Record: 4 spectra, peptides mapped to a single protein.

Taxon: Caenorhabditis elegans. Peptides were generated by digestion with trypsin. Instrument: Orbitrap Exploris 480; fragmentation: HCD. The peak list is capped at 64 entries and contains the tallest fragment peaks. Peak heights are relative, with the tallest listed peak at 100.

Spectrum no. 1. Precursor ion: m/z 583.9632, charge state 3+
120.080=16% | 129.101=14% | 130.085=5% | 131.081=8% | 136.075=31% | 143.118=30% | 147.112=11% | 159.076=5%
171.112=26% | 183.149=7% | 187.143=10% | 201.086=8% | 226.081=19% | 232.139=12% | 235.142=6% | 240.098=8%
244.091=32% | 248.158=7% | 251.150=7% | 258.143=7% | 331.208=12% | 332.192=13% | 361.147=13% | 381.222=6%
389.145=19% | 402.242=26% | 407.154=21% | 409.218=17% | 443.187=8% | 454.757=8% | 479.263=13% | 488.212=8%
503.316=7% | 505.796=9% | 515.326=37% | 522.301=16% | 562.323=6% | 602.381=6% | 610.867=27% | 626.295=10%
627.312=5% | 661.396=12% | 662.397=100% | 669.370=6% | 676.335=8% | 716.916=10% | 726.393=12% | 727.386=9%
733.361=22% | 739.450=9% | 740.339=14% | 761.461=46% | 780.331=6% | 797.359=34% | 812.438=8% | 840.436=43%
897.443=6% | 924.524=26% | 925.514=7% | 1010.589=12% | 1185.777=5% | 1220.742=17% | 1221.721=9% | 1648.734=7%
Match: SALHIFGNLGNM[Oxidation]FGQK
Confidence in the match: near certain
Could also be: none in contention
Annotated peaks: b8 840.44, y7 797.36, y7-CH4SO 733.36, b4 409.22, b5 522.30, Imm-F 120.08, y1-H2O 129.10, y6 740.34, y3 332.19, y4 479.26, b7 726.39, y1 147.11, y5 626.30, a2 131.08, a8 812.44, y6-CH4SO 676.34, y2-NH3 258.14, y7-NH3 780.33, a4 381.22, b6 669.37, b2 159.08, y1-NH3 130.09, b12-H2O++ 627.31

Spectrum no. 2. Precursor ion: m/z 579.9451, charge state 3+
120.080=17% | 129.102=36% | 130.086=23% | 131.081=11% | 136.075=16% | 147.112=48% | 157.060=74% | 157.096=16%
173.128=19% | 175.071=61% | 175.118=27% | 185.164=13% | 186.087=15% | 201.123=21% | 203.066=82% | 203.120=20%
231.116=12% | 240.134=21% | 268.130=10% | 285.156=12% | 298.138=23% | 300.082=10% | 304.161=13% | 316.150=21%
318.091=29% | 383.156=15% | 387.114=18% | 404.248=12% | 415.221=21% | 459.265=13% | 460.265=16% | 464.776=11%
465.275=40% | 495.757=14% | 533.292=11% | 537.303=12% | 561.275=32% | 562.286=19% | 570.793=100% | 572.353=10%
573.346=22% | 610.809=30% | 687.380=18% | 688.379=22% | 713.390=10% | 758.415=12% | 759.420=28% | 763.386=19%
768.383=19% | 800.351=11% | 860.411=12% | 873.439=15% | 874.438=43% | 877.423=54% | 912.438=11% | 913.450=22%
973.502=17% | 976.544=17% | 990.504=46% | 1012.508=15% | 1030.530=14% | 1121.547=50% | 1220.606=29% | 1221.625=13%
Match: SDDSIVMLNTEEKEK
Confidence in the match: near certain
Could also be: none in contention
Annotated peaks: b2 203.07, a2 175.07, y7 877.42, y9 1121.55, y1 147.11, y8 990.50, y1-H2O 129.10, y9++ 561.28, y10++ 610.81, b3 318.09, y10 1220.61, internal DSI-H2O 298.14, y1-NH3 130.09, internal DSI 316.15, y13++ 768.38, y6 763.39, b4-H2O 387.11, y8++ 495.76, y3 404.25, y4 533.29, b3-H2O 300.08

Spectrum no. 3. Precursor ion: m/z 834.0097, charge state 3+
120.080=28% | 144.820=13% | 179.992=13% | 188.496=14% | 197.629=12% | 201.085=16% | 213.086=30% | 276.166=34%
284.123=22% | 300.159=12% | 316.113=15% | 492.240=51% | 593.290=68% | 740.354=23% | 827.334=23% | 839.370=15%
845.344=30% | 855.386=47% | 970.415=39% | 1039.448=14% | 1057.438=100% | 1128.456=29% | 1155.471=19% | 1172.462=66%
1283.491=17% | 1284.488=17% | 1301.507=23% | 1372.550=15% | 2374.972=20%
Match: LGLEDDDSPDAAEDSDDFTSETR
Confidence in the match: near certain
Could also be: none in contention
Annotated peaks: b10 1057.44, y5 593.29, y10 1172.46, y4 492.24, y7 855.39, y8 970.42, y2 276.17, internal PD 213.09, b8 845.34, b11 1128.46, Imm-F 120.08, y11 1301.51, y6 740.35, b8-H2O 827.33, internal PDA 284.12, y11-NH3 1284.49, y11-H2O 1283.49, internal AE 201.09, internal AED 316.11, y12 1372.55, y9-H2O 1039.45

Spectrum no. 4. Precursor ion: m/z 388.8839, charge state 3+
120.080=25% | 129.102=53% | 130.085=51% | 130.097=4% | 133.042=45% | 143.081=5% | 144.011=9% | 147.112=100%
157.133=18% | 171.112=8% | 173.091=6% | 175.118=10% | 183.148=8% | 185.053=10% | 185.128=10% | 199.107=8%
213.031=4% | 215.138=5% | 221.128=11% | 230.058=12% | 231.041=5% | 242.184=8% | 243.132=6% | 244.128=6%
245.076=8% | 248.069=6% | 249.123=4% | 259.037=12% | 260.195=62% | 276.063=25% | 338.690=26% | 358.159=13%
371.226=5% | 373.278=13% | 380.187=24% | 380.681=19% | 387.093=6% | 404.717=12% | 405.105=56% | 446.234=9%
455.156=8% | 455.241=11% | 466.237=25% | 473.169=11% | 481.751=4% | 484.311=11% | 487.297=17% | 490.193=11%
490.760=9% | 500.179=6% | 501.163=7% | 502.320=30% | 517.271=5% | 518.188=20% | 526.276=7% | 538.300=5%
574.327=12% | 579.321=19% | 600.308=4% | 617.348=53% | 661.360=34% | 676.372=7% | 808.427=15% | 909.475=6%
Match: IAATFSSPSKR
Confidence in the match: near certain
Could also be: none in contention
Annotated peaks: y6 661.36, Imm-F 120.08, a2 157.13, y4 487.30, y7 808.43, y7++ 404.72, y5 574.33, y8++ 455.24, y1 175.12, b2 185.13, y9++ 490.76, y8-H2O++ 446.23, y10++ 526.28, y8 909.48, y10-H2O++ 517.27, y9-H2O++ 481.75

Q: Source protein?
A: Serine/threonine-protein phosphatase 4 regulatory subunit 1 (ppfr-1, G5ECH5).